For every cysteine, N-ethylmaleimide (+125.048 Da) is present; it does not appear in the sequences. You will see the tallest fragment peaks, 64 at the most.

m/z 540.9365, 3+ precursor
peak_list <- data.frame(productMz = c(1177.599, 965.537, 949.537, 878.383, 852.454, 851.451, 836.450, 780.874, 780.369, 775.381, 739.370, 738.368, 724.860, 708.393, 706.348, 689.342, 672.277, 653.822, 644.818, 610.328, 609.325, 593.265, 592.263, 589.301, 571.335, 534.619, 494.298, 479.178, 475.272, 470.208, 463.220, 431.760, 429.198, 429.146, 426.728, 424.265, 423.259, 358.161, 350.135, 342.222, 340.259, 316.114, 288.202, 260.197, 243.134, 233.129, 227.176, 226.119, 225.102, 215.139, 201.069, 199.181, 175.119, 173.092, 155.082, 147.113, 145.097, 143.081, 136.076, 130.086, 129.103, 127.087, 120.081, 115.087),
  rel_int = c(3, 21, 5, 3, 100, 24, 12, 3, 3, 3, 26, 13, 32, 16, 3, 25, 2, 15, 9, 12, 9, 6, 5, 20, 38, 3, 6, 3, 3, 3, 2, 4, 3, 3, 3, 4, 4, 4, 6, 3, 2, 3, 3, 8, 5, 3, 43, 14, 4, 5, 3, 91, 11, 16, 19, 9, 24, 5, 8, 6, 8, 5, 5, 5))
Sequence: ATAAECLQHPWLR
Confidence: almost certain
Other possibilities: none
Modifications: only the fixed ones; Molecular formula: C72H109N21O20S; Bonds covered: 11 of 12; Order not fixed by the main ion series: P10-W11
Fragment matches: y1 = 175.12 | y2 = 288.20 | y4 = 571.34 | y5 = 708.39 | y6 = 836.45 | y7 = 949.54 | y7^2 = 475.27 | y8 = 1177.60 | y8^2 = 589.30 | y9^2 = 653.82 | y10^2 = 689.34 | y11^2 = 724.86 | y12^2 = 775.38 | b2 = 173.09 | y9-18^2 = 644.82 | b2-18 = 155.08 | b3-18 = 226.12 | a2 = 145.10 | int(AEC) = 429.15 | int(CLQ) = 470.21

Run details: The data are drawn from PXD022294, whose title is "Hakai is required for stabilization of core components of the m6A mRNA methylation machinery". In terms of species, the sample is from Drosophila melanogaster. Experimental condition: strain: S2R+; material: cells; genotype: control knockdown (lacZ dsRNA). The digesting enzyme was trypsin. Instrument: Q Exactive Plus (fragmentation by HCD).